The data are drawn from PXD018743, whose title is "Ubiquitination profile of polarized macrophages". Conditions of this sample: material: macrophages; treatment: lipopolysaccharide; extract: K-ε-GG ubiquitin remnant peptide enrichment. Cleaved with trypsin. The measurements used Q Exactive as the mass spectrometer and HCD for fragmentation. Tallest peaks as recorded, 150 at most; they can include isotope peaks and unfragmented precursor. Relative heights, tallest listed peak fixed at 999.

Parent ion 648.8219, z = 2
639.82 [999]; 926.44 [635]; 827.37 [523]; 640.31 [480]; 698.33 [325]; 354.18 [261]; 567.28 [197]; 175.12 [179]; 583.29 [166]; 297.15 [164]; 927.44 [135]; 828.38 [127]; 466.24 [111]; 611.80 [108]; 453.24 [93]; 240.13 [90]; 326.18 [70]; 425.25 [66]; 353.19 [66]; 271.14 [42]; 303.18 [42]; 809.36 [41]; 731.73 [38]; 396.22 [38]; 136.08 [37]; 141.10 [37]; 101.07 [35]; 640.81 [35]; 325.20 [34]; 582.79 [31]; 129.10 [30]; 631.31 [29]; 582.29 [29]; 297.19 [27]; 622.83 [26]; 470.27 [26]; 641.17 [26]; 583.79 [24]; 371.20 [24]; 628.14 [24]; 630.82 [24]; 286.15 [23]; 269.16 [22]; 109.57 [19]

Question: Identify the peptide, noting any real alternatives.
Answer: QK[GG]VEMTYQR
Estimated confidence: 99%

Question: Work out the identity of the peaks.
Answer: 175.12 y1 | 303.18 y2 | 466.24 y3 | 567.28 y4 | 698.33 y5 | 827.37 y6 | 926.44 y7 | 371.20 b2 | 470.27 b3 | 286.15 y2-NH3 | 809.36 y6-H2O | 353.19 b2-H2O | 354.18 b2-NH3 | 453.24 b3-NH3 | 582.29 b4-NH3 | 101.07 a1 | 639.82 parent-H2O++ | 136.08 Imm-Y | 640.31 parent-H2O++ iso1 | 828.38 y6 iso1 | 927.44 y7 iso1

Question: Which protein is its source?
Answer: UMP-CMP kinase 2, mitochondrial (Cmpk2, Q3U5Q7), residues 408 to 416.

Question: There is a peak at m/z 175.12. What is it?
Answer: m/z 175.12 represents y1, namely the last residue (R), charge 1+.

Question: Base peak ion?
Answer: Identity of m/z 639.82: parent-H2O++ - the whole peptide after loss of water.

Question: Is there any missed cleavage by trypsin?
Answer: Missed sites: 0.